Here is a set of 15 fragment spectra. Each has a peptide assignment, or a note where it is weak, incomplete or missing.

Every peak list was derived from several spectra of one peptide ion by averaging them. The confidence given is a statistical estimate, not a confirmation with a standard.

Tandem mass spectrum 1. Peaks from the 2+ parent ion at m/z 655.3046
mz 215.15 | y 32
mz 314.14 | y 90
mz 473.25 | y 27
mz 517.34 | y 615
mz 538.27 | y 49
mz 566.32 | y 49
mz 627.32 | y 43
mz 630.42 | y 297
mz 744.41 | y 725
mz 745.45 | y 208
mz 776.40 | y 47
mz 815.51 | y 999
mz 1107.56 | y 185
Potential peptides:
1. SN(deam)EYANLVGGER [good]
Explained intensity: 97%; Protein's organism: Escherichia coli
Interpreted peaks: 314.14 b3-H2O | 517.34 y5 | 538.27 a5 | 566.32 b5 | 630.42 y6 | 744.41 y7 | 745.45 y7 13C | 776.40 b7-NH3 | 815.51 y8 | 1107.56 y10

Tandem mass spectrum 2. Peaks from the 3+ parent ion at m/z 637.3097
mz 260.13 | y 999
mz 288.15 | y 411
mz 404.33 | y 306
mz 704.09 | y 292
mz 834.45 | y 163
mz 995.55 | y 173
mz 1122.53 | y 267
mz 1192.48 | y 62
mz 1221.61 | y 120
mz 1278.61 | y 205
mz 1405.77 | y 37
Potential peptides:
1. TWTDKGVQC(cam)DLAMIGSK [good]
Explained intensity: 91%; Protein's organism: Escherichia coli
Interpreted peaks: 260.13 a2 | 288.15 b2 | 404.33 y4 | 704.09 y13²⁺ | 834.45 y8 | 1122.53 y10 | 1221.61 y11 | 1278.61 y12

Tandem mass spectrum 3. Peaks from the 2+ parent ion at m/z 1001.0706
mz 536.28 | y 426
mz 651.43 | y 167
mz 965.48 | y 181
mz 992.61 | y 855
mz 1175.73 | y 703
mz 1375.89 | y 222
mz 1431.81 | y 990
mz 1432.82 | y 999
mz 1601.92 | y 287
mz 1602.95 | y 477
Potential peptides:
1. SAIGAGLGSLVGAGIGALSSSKK [tentative]
Interpreted peaks: 536.28 y5 | 965.48 b12-H2O | 1431.81 y16 | 1432.82 y16 13C | 1601.92 y18

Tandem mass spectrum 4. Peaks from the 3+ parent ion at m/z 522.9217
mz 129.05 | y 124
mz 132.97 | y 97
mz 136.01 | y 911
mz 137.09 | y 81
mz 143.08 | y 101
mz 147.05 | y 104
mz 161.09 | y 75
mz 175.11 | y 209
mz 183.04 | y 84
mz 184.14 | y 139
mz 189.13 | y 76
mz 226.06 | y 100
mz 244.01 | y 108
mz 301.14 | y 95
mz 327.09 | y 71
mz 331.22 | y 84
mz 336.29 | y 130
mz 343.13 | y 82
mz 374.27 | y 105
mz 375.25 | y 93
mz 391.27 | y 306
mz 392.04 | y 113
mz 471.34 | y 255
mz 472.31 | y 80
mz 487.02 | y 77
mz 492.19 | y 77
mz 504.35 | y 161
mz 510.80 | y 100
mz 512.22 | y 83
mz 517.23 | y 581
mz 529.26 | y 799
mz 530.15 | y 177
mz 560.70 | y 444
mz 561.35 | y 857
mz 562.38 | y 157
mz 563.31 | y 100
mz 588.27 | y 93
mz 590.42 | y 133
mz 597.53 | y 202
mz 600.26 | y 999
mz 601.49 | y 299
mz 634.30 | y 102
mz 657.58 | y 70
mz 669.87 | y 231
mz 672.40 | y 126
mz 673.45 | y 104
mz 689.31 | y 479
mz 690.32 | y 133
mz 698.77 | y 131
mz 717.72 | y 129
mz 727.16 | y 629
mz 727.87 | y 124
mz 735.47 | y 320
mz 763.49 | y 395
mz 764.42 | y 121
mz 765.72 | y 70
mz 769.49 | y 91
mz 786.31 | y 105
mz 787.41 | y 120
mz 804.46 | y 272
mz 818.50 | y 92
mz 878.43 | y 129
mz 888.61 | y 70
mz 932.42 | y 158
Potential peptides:
1. RIGSDAYN(deam)QGLSER [firm]
Explained intensity: 53%; Protein's organism: Escherichia coli
Interpreted peaks: 136.01 imm(Y) | 175.11 y1 | 327.09 b3 | 391.27 y3 | 504.35 y4 | 512.22 b5-NH3 | 517.23 precursor-H2O³⁺ | 529.26 b5 | 530.15 b5 13C | 561.35 y5 | 562.38 y5 13C | 600.26 b6 | 672.40 y6-NH3 | 689.31 y6 | 690.32 y6 13C | 763.49 b7 | 764.42 b7 13C | 804.46 y7 | 878.43 b8

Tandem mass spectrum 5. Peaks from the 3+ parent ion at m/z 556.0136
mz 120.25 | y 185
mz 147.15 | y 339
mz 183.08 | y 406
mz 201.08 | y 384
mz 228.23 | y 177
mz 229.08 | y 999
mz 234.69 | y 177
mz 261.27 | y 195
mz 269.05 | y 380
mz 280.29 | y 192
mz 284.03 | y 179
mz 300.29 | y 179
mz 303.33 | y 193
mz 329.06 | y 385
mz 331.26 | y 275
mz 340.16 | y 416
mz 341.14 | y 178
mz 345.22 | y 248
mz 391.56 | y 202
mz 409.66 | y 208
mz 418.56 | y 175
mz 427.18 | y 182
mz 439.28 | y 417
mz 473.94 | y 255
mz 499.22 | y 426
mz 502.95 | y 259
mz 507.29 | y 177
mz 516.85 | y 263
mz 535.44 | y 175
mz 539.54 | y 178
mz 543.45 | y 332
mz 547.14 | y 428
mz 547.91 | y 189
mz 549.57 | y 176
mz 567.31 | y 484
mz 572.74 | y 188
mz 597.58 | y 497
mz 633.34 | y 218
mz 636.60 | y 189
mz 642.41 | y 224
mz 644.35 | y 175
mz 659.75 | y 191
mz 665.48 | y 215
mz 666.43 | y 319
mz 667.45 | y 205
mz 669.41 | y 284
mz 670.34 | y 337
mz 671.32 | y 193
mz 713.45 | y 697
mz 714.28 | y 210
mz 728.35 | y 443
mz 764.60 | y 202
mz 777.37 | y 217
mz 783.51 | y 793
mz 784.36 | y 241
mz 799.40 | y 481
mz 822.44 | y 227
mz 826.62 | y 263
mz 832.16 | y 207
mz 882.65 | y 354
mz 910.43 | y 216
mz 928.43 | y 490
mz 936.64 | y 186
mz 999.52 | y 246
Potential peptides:
1. TALNVVGNALAVLVIAK [good]
Explained intensity: 16%; Protein's organism: Escherichia coli
Interpreted peaks: 147.15 y1 | 331.26 y3 | 499.22 b5 | 543.45 y5 | 642.41 y6 | 713.45 y7 | 714.28 y7 13C | 822.44 b9-H2O | 826.62 y8

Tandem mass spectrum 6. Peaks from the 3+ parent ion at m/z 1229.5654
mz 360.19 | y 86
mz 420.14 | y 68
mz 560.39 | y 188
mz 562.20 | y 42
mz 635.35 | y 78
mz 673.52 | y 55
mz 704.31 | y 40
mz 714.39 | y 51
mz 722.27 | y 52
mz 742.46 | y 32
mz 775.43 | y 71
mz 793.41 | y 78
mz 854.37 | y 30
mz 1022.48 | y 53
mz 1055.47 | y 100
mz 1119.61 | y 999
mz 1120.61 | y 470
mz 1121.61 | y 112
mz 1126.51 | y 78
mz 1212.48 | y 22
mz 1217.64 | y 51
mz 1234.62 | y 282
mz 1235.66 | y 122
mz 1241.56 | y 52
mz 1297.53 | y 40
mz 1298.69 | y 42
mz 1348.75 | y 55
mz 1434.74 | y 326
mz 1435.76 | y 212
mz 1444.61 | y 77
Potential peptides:
1. SPQHNASAFDANGFYC(cam)SGDLISIDPEGYITVQGR [good]
Explained intensity: 88%; Protein's organism: Escherichia coli
Interpreted peaks: 360.19 y3 | 560.39 y5 | 635.35 b6 | 673.52 y6 | 704.31 b7-H2O | 722.27 b7 | 775.43 b8-H2O | 793.41 b8 | 1022.48 y9 | 1055.47 b10 | 1119.61 y10 | 1120.61 y10 13C | 1126.51 b11 | 1212.48 a12 | 1217.64 y11-NH3 | 1234.62 y11 | 1235.66 y11 13C | 1297.53 b13 | 1434.74 y13 | 1435.76 y13 13C | 1444.61 b14

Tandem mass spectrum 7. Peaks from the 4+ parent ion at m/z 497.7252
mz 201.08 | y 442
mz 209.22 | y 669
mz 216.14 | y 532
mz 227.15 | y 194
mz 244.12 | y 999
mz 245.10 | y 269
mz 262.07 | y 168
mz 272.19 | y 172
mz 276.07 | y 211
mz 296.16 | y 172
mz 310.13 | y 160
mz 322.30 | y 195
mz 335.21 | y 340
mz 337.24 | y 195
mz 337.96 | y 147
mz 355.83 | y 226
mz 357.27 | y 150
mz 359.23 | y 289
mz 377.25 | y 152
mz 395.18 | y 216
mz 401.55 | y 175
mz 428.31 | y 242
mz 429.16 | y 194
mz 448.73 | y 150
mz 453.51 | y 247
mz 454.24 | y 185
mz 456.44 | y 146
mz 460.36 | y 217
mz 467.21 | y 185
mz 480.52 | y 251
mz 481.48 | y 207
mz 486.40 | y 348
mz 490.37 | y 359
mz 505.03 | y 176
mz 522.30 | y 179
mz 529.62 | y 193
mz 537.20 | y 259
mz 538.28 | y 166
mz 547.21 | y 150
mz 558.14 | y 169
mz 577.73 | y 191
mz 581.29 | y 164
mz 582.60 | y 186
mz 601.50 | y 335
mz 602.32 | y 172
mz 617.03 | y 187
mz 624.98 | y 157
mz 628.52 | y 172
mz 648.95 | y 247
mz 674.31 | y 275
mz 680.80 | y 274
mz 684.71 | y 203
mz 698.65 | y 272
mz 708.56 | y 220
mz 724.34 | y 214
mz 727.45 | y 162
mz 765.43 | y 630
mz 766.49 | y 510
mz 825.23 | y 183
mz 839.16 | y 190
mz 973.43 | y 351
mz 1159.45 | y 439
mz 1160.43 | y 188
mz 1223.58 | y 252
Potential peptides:
1. TVGWIAHWSEM(ox)HSDGMK [good]
Explained intensity: 17%; Protein's organism: Escherichia coli
Interpreted peaks: 201.08 b2 | 335.21 y3 | 537.20 y5 | 648.95 b11-H2O²⁺ | 674.31 y6 | 680.80 y11²⁺ | 765.43 b7 | 1223.58 y10

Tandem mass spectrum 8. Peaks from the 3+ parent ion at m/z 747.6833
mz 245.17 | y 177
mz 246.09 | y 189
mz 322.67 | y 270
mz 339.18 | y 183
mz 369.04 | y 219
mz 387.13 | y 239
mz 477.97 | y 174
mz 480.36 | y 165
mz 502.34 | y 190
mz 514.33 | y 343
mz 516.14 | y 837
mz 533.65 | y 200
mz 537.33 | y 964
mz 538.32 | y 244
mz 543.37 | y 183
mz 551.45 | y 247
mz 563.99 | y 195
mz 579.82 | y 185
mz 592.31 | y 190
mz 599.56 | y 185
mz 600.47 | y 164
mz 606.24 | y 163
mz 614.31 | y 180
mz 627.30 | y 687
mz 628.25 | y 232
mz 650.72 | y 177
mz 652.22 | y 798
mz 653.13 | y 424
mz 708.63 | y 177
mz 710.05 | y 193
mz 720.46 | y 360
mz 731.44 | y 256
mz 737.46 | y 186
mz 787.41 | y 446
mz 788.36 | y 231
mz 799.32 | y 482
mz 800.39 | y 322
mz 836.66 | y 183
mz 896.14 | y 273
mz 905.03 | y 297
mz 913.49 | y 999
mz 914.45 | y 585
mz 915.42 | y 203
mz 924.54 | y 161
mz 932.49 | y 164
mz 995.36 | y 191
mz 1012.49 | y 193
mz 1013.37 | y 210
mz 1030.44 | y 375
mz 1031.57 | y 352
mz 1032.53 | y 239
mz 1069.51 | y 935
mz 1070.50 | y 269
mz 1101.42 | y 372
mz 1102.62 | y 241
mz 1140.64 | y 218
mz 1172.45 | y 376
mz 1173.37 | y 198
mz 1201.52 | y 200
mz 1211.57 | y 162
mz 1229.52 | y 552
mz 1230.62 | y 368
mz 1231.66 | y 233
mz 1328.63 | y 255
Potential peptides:
1. RLDELC(cam)QDAAGVNFN(deam)GFASR [firm]
Explained intensity: 61%; Protein's organism: Escherichia coli
Interpreted peaks: 480.36 y4 | 514.33 b4 | 537.33 y5 | 538.32 y5 13C | 551.45 b9²⁺ | 606.24 y12²⁺ or b11-H2O²⁺ | 627.30 b5 | 628.25 b5 13C | 652.22 y6 | 653.13 y6 13C | 787.41 b6 | 788.36 b6 13C | 799.32 y7 | 800.39 y7 13C | 913.49 y8 | 914.45 y8 13C | 1012.49 y9 | 1013.37 b8-NH3 | 1030.44 b8 | 1069.51 y10 | 1070.50 y10 13C | 1101.42 b9 | 1102.62 b9 13C | 1140.64 y11 | 1172.45 b10 | 1173.37 b10 13C | 1211.57 y12 | 1229.52 b11 | 1230.62 b11 13C | 1328.63 b12

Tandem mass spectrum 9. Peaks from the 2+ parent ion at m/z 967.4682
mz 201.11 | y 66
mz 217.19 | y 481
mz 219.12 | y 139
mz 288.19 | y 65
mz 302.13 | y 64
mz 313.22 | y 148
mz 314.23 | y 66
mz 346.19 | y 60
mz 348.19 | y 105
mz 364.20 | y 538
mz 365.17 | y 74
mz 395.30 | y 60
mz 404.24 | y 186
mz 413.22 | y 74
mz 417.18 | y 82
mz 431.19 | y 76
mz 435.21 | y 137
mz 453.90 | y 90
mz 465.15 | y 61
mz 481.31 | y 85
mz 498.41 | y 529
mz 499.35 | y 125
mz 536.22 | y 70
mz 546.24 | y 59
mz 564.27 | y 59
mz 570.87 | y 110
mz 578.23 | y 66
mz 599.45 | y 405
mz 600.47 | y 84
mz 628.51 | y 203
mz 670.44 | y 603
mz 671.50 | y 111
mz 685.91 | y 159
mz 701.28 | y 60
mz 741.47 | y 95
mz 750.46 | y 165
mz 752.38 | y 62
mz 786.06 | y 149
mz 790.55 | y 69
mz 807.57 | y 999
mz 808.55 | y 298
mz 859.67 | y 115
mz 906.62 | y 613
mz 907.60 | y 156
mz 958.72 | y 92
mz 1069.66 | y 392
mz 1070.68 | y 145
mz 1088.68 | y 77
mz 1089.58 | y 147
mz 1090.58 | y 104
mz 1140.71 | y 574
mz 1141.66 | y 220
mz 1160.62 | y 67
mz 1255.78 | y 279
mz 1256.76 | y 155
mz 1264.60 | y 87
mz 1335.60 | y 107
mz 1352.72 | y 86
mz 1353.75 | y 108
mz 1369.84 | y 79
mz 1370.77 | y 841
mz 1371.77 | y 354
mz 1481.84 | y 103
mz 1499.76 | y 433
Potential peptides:
1. SEFAEN(deam)DAYVHATPLIR [firm]
Explained intensity: 86%; Protein's organism: Escherichia coli
Interpreted peaks: 217.19 b2 | 288.19 y2 | 346.19 b3-H2O | 364.20 b3 | 365.17 b3 13C | 417.18 b4-H2O | 435.21 b4 | 453.90 y8²⁺ | 481.31 y4-NH3 | 498.41 y4 | 499.35 y4 13C | 536.22 a5 | 546.24 b5-H2O | 564.27 b5 | 570.87 y10²⁺ | 599.45 y5 | 600.47 y5 13C | 628.51 y11²⁺ | 670.44 y6 | 671.50 y6 13C | 685.91 y12²⁺ | 741.47 y13-H2O²⁺ | 750.46 y13²⁺ | 786.06 y14²⁺ | 790.55 y7-NH3 | 807.57 y7 | 808.55 y7 13C | 859.67 y15²⁺ | 906.62 y8 | 907.60 y8 13C | 958.72 precursor-H2O²⁺ | 1069.66 y9 | 1070.68 y9 13C | 1140.71 y10 | 1141.66 y10 13C | 1255.78 y11 | 1256.76 y11 13C | 1264.60 b11 | 1335.60 b12 | 1352.72 y12-H2O | 1353.75 y12-NH3 | 1370.77 y12 | 1371.77 y12 13C | 1481.84 y13-H2O | 1499.76 y13

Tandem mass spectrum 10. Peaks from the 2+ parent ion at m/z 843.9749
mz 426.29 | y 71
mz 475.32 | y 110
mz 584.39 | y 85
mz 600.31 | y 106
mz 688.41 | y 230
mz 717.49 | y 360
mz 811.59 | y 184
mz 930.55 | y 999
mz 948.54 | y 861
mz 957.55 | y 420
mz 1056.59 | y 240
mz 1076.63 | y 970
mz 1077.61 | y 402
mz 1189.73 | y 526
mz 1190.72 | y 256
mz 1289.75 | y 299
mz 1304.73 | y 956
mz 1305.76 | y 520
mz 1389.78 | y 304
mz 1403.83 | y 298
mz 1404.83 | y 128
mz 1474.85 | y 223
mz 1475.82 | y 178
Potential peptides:
1. VLAVDLFPDQLTVTR [good]
Explained intensity: 55%; Protein's organism: Escherichia coli
Interpreted peaks: 717.49 y6 | 1076.63 y9 | 1077.61 y9 13C | 1189.73 y10 | 1190.72 y10 13C | 1304.73 y11 | 1305.76 y11 13C | 1403.83 y12 | 1404.83 y12 13C | 1474.85 y13 | 1475.82 y13 13C

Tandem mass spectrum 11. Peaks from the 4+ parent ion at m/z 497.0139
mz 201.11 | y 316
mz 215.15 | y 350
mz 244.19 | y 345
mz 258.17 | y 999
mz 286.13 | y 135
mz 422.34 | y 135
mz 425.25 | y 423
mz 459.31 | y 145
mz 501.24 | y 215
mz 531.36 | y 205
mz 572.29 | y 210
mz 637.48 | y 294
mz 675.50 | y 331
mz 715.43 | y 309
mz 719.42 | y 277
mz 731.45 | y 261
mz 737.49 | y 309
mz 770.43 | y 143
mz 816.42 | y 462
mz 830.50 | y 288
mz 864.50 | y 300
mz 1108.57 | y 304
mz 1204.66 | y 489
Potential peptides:
1. VLSGPQAQPAGDKAEFIEK [tentative]
Interpreted peaks: 258.17 y2-H2O | 719.42 y6-NH3 | 864.50 y7 | 1204.66 y11

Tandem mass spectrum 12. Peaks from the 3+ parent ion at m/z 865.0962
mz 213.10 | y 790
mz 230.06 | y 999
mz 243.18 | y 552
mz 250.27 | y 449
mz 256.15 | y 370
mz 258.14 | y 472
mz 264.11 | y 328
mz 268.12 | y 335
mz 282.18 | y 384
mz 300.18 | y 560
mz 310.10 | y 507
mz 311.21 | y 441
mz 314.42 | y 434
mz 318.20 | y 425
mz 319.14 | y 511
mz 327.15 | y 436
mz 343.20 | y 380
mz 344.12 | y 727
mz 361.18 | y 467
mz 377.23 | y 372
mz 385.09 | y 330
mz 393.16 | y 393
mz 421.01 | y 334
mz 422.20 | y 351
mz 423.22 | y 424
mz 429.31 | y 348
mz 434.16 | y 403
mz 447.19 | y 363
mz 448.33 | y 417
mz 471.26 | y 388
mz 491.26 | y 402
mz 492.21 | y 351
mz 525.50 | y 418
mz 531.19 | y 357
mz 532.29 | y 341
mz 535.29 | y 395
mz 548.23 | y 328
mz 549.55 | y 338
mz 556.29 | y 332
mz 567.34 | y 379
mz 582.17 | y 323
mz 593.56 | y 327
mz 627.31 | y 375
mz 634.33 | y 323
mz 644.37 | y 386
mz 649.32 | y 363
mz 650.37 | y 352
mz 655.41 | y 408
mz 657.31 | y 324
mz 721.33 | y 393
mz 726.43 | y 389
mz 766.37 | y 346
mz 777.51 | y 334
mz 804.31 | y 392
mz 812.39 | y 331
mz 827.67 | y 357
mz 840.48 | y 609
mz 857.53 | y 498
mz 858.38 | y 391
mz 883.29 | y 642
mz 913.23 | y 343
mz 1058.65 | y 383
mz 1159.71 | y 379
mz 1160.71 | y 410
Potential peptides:
1. SVANSQDIDLVVNANAVAYNSSDVK [good]
Explained intensity: 13%
Interpreted peaks: 258.14 b3 | 361.18 y3 | 448.33 y4 | 535.29 y5 | 649.32 y6 | 726.43 y14²⁺ | 812.39 y7 | 883.29 y8

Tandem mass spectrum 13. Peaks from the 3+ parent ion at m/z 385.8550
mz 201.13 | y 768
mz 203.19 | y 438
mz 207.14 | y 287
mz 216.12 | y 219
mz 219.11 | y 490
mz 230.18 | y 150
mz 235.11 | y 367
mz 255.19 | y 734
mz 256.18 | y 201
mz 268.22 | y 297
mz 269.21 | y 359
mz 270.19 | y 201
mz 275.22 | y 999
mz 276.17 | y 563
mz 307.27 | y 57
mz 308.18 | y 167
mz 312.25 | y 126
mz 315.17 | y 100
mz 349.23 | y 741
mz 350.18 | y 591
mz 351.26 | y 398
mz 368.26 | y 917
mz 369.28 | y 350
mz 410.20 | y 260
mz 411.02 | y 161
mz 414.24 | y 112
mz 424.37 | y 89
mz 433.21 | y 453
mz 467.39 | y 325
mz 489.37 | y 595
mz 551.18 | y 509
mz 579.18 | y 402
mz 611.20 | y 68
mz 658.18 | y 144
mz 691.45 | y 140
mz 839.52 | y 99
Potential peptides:
1. WMDYAVDKK [good]
Explained intensity: 16%; Protein's organism: Escherichia coli
Interpreted peaks: 275.22 y2 | 433.21 b3 | 489.37 y4

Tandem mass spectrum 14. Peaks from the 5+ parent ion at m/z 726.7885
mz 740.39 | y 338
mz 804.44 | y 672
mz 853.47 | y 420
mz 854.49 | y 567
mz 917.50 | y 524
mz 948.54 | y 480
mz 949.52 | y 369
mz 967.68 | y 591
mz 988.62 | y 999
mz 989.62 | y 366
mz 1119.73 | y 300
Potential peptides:
1. VAGEALSRPVVSDGLVLIHTSNGQLQALN(deam)EADGAVK [tentative]
2. VAGEALSRPVVSDGLVLIHTSN(deam)GQLQALNEADGAVK [speculative]
These differ only in where the modification sits.
Interpreted peaks, assuming the first: 804.44 y8 | 917.50 y9 | 988.62 y10 | 989.62 y10 13C

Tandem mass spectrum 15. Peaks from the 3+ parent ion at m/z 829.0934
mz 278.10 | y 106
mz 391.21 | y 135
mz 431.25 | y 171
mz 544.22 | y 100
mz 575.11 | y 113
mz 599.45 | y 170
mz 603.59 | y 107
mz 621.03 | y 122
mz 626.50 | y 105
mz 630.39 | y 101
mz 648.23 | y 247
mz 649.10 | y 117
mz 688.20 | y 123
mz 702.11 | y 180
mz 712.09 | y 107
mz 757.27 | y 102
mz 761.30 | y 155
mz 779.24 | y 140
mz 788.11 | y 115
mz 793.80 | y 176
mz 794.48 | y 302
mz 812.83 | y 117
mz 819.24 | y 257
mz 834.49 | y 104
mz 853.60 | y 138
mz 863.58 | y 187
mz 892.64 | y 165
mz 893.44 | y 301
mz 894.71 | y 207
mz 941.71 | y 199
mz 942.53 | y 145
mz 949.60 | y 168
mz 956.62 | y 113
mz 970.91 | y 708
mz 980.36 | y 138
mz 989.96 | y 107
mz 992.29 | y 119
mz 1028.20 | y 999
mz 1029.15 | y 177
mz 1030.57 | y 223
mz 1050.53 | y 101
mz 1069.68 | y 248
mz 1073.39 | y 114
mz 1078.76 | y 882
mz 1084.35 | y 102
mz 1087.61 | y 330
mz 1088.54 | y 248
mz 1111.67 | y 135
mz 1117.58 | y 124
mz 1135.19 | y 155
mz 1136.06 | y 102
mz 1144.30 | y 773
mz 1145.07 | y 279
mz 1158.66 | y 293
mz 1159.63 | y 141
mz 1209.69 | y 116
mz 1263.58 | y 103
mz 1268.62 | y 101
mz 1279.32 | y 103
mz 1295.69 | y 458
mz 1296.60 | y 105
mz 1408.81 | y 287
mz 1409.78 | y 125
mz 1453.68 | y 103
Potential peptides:
1. VVMTN(deam)GVFDILHAGHVSYLANAR [firm]
Explained intensity: 59%; Protein's organism: Escherichia coli
Interpreted peaks: 431.25 y4 or b4 | 544.22 y5 or y10²⁺ | 648.23 y12²⁺ or b18³⁺ | 761.30 y14²⁺ | 788.11 b15-H2O²⁺ | 794.48 y7 | 819.24 y15²⁺ | 892.64 y16²⁺ | 893.44 y8 | 970.91 y18²⁺ | 1028.20 y19²⁺ or b19²⁺ | 1030.57 y9 | 1078.76 y20²⁺ | 1087.61 y10 | 1088.54 y10 13C | 1111.67 b21-H2O²⁺ | 1135.19 y21-H2O²⁺ | 1144.30 y21²⁺ | 1158.66 y11 | 1159.63 y11 13C | 1295.69 y12 | 1296.60 y12 13C | 1408.81 y13 | 1409.78 y13 13C

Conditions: The sample was sourced from Escherichia coli. How were the ions fragmented? By HCD. Fragment masses are of low resolution, good to about 0.5 m/z.